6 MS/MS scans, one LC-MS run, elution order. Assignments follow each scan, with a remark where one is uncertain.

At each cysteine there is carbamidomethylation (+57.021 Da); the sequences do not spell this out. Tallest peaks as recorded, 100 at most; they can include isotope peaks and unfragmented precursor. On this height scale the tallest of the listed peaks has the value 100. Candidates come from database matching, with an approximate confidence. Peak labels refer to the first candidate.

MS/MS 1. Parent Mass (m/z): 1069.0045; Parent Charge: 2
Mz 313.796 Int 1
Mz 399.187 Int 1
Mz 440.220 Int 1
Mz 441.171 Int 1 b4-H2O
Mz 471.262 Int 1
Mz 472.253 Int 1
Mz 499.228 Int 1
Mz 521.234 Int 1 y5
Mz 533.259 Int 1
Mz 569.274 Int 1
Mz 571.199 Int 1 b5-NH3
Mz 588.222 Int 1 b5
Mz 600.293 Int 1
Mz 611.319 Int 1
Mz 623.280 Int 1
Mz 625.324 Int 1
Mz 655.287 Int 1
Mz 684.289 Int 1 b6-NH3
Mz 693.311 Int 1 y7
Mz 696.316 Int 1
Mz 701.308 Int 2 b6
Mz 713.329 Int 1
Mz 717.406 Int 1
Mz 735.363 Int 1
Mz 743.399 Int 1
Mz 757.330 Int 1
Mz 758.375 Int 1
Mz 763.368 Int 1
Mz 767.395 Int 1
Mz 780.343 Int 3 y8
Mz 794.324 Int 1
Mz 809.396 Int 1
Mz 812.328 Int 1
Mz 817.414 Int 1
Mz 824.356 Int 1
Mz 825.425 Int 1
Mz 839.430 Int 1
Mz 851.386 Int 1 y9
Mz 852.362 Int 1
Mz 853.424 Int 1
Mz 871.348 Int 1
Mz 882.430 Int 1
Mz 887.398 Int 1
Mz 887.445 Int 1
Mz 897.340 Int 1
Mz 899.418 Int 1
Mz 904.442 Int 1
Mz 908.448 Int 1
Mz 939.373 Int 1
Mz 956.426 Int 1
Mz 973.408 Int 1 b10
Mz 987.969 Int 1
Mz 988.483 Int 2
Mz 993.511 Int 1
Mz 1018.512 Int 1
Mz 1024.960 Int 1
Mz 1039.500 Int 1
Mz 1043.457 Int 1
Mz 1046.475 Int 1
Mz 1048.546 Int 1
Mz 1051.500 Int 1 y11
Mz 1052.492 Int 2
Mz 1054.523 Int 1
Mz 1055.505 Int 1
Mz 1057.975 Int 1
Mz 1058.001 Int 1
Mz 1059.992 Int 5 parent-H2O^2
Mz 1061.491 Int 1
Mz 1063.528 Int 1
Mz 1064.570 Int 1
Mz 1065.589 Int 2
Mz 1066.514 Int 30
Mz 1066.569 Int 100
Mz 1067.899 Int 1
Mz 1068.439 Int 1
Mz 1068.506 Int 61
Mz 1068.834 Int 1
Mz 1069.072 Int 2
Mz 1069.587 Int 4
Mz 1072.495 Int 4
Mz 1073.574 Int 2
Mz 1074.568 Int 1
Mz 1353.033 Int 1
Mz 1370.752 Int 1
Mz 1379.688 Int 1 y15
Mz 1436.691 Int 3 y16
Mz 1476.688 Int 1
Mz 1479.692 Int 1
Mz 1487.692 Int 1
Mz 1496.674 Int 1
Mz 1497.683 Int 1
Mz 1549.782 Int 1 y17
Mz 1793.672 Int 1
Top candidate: QESNEIGAGSLSLASATGSSDR - 0.60

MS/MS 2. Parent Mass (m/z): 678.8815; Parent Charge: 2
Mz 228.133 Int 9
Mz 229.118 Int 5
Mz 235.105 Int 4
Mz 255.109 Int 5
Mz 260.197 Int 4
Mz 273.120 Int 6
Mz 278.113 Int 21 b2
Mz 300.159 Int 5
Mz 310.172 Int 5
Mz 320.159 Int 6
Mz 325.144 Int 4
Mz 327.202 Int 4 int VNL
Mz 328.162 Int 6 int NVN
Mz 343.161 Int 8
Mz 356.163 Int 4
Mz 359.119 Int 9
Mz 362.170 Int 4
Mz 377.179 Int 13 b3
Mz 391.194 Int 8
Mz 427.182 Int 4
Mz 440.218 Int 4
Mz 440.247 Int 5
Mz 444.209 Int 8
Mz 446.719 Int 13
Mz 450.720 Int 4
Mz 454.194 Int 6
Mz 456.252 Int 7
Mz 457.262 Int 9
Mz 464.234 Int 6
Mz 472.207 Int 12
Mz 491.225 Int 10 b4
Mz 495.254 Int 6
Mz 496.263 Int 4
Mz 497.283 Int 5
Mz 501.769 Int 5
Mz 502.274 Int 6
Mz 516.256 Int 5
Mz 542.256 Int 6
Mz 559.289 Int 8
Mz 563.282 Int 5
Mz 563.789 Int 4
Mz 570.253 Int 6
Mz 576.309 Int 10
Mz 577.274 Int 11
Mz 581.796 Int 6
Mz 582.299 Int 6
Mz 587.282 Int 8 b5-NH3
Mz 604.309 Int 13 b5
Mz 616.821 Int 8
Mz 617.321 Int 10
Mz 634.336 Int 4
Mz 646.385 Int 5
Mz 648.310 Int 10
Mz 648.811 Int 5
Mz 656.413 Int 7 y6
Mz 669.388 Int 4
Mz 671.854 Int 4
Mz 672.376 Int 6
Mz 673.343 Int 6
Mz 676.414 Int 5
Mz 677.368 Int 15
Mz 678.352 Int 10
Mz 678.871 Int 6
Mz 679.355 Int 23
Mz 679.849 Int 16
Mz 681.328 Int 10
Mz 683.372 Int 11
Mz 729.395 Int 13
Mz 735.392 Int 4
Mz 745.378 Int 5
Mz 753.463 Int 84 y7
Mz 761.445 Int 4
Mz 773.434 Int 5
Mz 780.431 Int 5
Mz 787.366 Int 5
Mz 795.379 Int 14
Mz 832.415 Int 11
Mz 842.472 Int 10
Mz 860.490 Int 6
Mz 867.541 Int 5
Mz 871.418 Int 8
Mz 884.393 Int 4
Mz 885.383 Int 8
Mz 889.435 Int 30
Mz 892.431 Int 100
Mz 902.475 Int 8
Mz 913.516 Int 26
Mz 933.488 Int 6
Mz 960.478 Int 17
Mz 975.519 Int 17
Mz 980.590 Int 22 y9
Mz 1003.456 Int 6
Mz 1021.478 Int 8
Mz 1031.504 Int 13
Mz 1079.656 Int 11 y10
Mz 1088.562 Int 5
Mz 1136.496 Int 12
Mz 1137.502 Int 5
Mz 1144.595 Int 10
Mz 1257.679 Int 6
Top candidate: YNVNLPPAILSR - 0.90
Monoisotopic mass: 1355.7561 Da
Order not shown by the fragments: Y1-N2, P7-R12

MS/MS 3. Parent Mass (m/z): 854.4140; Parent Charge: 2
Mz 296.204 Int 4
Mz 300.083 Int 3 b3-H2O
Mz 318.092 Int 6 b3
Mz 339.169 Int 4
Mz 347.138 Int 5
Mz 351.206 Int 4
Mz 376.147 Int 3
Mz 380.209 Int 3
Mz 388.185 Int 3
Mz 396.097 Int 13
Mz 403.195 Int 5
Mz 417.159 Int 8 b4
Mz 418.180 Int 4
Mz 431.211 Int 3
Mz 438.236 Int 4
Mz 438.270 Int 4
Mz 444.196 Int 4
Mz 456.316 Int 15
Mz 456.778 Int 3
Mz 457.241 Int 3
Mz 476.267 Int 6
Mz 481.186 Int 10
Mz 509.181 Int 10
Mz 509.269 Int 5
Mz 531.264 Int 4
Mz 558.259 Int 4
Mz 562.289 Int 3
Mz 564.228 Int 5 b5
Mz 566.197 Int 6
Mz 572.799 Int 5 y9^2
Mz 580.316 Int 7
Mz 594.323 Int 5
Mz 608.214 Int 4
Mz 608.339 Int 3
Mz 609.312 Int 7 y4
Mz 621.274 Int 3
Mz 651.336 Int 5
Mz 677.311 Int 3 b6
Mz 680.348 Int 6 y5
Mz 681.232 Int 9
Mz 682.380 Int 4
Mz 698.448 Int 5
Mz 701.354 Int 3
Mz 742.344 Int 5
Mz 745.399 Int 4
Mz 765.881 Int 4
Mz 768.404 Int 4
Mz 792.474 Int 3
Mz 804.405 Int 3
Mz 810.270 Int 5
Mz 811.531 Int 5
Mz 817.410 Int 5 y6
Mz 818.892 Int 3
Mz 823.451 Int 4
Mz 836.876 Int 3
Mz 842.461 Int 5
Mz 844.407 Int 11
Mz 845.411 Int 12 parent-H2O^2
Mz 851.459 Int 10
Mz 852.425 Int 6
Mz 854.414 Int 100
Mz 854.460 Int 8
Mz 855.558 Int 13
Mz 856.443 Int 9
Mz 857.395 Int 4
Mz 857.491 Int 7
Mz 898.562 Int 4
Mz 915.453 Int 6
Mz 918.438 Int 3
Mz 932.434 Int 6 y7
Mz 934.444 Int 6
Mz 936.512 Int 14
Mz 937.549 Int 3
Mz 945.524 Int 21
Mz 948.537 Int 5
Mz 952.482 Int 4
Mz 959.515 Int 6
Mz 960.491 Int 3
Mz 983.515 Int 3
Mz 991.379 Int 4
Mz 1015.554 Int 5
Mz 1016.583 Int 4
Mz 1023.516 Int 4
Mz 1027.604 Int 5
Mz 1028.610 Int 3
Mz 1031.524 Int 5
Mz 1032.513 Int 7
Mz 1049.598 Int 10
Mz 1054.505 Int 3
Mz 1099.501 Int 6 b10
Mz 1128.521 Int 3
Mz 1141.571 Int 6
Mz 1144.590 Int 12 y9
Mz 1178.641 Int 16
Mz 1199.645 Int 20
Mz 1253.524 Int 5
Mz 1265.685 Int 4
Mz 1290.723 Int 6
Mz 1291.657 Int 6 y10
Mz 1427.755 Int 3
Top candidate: DSDVFLVDHAWTFR - 0.99
Monoisotopic mass: 1706.8053 Da
Order not shown by the fragments: D1-D3, W11-R14

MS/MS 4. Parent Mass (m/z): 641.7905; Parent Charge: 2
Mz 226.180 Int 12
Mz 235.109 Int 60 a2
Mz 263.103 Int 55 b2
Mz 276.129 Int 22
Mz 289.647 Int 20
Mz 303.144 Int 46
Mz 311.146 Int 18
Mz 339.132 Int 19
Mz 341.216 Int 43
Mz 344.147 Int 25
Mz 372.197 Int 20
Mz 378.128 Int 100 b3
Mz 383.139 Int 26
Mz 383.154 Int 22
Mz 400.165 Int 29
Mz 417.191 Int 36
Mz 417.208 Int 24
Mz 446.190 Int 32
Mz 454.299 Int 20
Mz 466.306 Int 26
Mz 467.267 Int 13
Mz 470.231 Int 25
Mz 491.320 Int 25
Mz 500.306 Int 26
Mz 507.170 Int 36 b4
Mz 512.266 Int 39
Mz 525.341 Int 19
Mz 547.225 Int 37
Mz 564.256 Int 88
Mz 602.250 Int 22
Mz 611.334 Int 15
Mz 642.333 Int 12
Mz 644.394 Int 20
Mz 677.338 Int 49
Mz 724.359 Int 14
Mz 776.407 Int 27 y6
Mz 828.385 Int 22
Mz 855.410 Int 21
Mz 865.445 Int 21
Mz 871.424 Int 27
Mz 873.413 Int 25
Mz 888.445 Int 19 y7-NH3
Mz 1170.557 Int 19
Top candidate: FDDESRDSRR - 0.85
Monoisotopic mass: 1281.5698 Da
Order not shown by the fragments: F1-D2, S5-R10

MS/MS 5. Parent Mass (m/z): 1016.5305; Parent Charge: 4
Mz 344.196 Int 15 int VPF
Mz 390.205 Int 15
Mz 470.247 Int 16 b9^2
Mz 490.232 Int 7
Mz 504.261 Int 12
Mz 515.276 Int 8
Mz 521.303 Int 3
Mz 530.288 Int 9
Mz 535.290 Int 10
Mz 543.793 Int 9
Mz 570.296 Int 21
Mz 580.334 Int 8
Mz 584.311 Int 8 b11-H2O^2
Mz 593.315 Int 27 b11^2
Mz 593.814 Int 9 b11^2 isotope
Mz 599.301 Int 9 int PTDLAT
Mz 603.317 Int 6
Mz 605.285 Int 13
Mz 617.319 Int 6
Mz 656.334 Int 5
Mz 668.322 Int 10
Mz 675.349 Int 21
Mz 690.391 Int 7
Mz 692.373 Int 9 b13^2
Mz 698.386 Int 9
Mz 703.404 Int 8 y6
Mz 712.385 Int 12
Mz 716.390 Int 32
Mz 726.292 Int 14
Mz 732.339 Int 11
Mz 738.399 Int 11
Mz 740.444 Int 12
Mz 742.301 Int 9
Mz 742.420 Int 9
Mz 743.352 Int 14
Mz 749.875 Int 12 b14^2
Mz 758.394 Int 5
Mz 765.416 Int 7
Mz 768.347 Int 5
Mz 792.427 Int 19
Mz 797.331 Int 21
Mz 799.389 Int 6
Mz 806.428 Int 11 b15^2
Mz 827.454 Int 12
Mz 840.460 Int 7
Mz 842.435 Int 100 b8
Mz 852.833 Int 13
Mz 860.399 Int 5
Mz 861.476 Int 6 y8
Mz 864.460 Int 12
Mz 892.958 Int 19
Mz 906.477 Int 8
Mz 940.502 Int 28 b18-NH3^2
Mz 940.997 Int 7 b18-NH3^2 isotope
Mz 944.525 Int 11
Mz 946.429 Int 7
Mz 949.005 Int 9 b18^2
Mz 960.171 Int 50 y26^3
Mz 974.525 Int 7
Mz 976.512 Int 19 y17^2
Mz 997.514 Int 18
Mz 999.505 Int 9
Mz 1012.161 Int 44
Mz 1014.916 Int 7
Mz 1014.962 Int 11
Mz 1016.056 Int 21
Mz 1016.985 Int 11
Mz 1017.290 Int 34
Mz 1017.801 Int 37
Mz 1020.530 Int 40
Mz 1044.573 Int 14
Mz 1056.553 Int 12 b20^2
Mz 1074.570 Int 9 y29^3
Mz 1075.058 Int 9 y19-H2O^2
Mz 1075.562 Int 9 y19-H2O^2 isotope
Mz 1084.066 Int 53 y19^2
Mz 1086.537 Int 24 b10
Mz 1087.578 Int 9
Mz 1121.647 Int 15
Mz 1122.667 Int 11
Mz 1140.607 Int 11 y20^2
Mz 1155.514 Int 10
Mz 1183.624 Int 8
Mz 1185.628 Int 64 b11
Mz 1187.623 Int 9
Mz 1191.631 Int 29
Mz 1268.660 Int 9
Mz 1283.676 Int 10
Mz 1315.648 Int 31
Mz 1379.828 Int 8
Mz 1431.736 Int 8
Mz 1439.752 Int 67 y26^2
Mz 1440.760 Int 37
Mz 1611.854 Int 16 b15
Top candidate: RLETEGGVPFVPTDLATIQSANILDQWIHSATQSLVR - 0.90
Monoisotopic mass: 4062.1174 Da
Order not shown by the fragments: R1-V8, P12-T13, A16-T17, Q19-S20, A21-H29, S30-A31, T32-R37

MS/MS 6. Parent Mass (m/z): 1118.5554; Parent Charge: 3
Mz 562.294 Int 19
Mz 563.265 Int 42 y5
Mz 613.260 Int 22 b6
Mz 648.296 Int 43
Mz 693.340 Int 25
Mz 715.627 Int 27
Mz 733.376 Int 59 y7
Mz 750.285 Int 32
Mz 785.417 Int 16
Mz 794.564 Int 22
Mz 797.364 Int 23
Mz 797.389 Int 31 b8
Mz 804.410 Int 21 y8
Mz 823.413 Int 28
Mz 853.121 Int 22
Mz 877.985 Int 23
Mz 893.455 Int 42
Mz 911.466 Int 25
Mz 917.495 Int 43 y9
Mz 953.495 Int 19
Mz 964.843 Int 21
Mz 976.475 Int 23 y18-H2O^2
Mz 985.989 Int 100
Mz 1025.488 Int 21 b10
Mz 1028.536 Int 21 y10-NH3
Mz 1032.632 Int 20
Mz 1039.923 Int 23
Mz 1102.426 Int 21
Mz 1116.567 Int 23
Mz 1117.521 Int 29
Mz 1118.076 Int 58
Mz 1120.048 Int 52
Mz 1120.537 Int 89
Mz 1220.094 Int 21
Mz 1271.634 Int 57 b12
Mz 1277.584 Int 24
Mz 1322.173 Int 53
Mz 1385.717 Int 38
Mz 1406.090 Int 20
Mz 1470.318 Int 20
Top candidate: YFSSGAAIIDFVISQGDFIYNQLAGLDETAK - 0.90
Monoisotopic mass: 3352.6503 Da
Order not shown by the fragments: Y1-A6, A7-I8, I9-D10, F11-V12, I13-Q22, G25-L26, D27-K31

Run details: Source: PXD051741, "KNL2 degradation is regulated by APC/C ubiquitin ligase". The sample under study is from Arabidopsis thaliana. The study asks how the kinetochore protein KNL2 is degraded in Arabidopsis and tests the role of the APC/C ubiquitin ligase. Tagged KNL2 was affinity-purified from Arabidopsis suspension cells, and the co-purified proteins were identified by gel-based LC-MS/MS to find interaction partners, including ubiquitin-pathway proteins. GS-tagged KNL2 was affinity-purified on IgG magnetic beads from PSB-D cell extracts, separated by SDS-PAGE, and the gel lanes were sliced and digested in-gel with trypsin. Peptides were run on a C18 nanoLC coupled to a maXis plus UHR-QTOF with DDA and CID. Conditions of this sample: extract: IgG bead affinity purification, in-gel tryptic digest. Proteolysis: trypsin. MS used: maXis.